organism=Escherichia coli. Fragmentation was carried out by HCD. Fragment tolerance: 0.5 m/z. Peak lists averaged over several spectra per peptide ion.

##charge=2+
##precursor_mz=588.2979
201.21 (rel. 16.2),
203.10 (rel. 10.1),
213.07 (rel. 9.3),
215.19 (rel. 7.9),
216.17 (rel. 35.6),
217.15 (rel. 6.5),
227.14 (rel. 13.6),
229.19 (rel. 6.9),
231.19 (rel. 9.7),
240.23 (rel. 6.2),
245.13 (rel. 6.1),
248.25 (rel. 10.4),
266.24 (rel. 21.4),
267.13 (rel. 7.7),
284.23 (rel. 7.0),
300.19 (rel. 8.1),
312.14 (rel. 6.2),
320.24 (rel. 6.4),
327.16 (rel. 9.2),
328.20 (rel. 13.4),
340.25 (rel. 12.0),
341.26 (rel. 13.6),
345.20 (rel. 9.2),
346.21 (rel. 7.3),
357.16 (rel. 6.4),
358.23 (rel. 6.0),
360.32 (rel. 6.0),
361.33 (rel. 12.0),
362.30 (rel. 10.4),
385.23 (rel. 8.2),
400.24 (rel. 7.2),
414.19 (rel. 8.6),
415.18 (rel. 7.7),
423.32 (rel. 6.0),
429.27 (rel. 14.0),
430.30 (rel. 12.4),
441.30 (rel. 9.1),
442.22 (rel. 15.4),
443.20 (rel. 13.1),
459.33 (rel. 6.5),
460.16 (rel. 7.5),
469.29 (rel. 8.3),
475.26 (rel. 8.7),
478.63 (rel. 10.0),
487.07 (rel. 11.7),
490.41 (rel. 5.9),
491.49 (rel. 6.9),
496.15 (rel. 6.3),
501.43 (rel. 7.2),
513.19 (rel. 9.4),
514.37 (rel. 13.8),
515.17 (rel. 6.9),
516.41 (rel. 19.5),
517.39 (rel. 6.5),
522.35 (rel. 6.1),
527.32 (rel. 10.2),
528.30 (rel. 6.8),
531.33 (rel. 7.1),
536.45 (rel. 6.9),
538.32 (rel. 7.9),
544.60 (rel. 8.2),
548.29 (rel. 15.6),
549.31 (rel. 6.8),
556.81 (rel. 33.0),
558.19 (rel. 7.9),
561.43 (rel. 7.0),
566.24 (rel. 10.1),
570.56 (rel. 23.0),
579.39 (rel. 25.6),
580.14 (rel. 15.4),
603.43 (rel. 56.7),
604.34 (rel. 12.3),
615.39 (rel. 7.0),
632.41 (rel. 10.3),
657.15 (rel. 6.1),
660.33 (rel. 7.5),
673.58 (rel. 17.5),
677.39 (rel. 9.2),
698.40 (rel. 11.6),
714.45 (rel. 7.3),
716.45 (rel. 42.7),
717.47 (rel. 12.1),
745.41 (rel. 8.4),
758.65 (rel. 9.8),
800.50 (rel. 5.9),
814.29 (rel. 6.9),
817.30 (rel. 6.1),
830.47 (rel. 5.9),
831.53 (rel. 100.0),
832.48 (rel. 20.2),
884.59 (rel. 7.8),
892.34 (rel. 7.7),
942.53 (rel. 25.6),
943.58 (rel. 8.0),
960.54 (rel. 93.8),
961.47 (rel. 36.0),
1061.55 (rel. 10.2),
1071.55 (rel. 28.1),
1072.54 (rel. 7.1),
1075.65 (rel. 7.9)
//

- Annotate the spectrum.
  y2: 266.24
y3: 429.27
y4: 516.41
y5: 603.43
y6: 716.45
y7: 831.53
y8: 960.54
y9: 1061.55
y9++: 531.33
b2: 216.17
b3: 345.20
b4: 460.16
b6: 660.33
y2-H2O: 248.25
y8-H2O: 942.53
b3-H2O: 327.16
b3-NH3: 328.20
b4-H2O: 442.22
b8-H2O: 892.34
prec-H2O++: 579.39
y4 isotope: 517.39
y5 isotope: 604.34
y6 isotope: 717.47
y7 isotope: 832.48
y8 isotope: 961.47

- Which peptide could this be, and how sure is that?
  NTEDLSSYL[Label:13C(6)]K
Match confidence: firm, 99%

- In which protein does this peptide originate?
  Carbamoyl phosphate synthase small chain (carA, P0A6F1), residues 94 to 103.

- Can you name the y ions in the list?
  y2, y3, y4, y5, y6, y7, y8 and y9.

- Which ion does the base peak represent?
  The identity of the m/z 831.53 peak is y7: the last 7 residues (DLSSYLK), charge 1+.

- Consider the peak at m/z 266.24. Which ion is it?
  The ion at m/z 266.24 is y2, corresponding to the last 2 residues (LK), charge 1+.